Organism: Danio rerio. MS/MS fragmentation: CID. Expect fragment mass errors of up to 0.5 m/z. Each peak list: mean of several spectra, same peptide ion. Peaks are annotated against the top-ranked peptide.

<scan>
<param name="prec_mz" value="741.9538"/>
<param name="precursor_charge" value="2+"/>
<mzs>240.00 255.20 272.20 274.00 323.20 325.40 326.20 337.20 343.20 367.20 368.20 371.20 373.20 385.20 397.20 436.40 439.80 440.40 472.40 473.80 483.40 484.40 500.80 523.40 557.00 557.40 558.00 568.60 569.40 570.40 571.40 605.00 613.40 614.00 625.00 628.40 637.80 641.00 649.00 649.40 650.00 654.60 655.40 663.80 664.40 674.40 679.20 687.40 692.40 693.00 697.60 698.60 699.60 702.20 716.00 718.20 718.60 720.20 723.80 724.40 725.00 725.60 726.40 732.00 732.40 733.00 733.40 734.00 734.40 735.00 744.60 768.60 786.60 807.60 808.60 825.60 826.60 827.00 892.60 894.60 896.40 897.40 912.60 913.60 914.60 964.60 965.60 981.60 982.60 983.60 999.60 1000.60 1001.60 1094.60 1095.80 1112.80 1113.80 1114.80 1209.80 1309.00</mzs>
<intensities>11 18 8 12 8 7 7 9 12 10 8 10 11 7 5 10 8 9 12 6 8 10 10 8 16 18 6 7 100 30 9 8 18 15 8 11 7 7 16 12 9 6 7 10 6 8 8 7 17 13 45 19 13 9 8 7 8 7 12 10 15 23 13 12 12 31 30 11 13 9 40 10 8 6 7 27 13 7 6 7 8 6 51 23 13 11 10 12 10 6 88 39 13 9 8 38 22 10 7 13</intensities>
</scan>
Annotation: 373.20 -> y3 +VVR, 472.40 -> y4 +V, 569.40 -> y5 +P, 697.60 -> y6 +K, 825.60 -> y7 +Q, 912.60 -> y8 +S, 999.60 -> y9 +S, 1112.80 -> y10 +L, 557.00 -> y10++, 613.40 -> y11++ +I, 649.00 -> y12++ +A, 371.20 -> b4, 484.40 -> b5 +L, 571.40 -> b6 +S, 786.60 -> b8 +SQ, 1209.80 -> b12, 807.60 -> y7-H2O, 808.60 -> y7-NH3, 894.60 -> y8-H2O, 981.60 -> y9-H2O, 343.20 -> a4, 733.00 -> precursor-H2O++, 570.40 -> y5 isotope, 698.60 -> y6 isotope, 826.60 -> y7 isotope, 913.60 -> y8 isotope, 1000.60 -> y9 isotope, 1113.80 -> y10 isotope
Plausible peptides:
1. VSAILSSQKPVVVR (99%)
Formula: C66H119N19O19
Explained intensity: 48%
Cleavages seen: 11 of 13
Residues whose order the peaks leave open: V1-S2, V13-R14